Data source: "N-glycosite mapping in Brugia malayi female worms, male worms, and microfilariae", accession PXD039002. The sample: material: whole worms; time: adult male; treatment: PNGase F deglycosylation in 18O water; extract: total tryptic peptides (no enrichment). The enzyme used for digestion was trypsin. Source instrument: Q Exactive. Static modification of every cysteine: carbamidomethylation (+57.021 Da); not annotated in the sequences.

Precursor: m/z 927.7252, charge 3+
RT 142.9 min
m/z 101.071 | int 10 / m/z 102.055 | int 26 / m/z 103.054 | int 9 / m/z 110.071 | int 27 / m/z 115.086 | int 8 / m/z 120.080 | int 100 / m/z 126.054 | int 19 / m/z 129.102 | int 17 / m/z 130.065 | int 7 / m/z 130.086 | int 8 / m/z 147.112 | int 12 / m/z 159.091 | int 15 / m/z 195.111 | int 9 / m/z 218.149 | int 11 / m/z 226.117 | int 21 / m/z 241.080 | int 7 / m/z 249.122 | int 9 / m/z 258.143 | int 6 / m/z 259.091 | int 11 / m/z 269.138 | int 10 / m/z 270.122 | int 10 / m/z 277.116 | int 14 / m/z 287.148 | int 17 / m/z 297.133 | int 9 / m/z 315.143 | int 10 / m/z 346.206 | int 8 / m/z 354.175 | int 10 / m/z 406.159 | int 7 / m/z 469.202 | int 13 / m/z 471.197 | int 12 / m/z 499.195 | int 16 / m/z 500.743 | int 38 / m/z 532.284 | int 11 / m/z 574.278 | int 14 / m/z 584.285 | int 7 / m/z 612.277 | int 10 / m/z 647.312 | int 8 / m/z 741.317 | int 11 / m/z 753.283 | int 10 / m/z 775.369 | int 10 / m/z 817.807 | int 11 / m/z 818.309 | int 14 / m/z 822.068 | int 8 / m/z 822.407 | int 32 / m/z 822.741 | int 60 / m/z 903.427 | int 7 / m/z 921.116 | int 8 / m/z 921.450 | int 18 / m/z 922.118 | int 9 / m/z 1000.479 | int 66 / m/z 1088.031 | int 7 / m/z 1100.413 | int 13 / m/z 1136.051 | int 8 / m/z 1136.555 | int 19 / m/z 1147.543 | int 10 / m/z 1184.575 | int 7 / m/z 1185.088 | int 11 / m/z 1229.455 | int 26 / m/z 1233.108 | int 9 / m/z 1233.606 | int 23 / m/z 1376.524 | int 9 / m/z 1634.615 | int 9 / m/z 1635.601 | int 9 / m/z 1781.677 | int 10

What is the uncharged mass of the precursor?
Using (m/z − 1.00728) × 3, the mass is 2780.154 Da.

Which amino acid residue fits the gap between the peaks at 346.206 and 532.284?
The spacing of 186.078 matches tryptophan (W), whose residue mass is 186.079.

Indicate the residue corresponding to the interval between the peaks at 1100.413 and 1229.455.
Between the peaks lies a gap of 129.042, matching glutamate (E), for which the residue mass is 129.043.

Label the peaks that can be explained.
y1 147.112 | y2 218.149 | y3 346.206 | y4 532.284 | y5 647.312 | y6 775.369 | y7 903.427 | y8 1000.479 | y8^2 500.743 | y9 1147.543 | y9^2 574.278 | b4 499.195 | b5 612.277 | b6 741.317 | b9 1100.413 | b10 1229.455 | b11 1376.524 | b12^2 753.283 | b13 1634.615 | b13^2 817.807 | b14 1781.677 | y1-H2O 129.102 | y1-NH3 130.086 | a4 471.197 | a5 584.285 | int. PQ 226.117 | int. EE-H2O 241.080 | int. EF-CO 249.122 | int. EE 259.091 | int. EF 277.116 | int. WQ-CO 287.148 | int. WQ 315.143 | int. PQQ 354.175 | int. EFE 406.159 | int. PQQD 469.202 | immonium Q 101.071 | immonium E 102.055 | immonium H 110.071 | immonium F 120.080 | immonium W 159.091 | b13^2 iso1 818.309

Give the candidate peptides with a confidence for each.
METHIEEDDEFEEFPQQDWQAK (confident, 99%)

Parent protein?
26S proteasome complex subunit dss-1 (Bma-dss-1, A8Q8I2), residues 17 to 38.

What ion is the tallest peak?
The identity of the m/z 120.080 peak is immonium F: the immonium ion of phenylalanine.

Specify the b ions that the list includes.
b4, b5, b6, b9, b10, b11, b12, b13 and b14.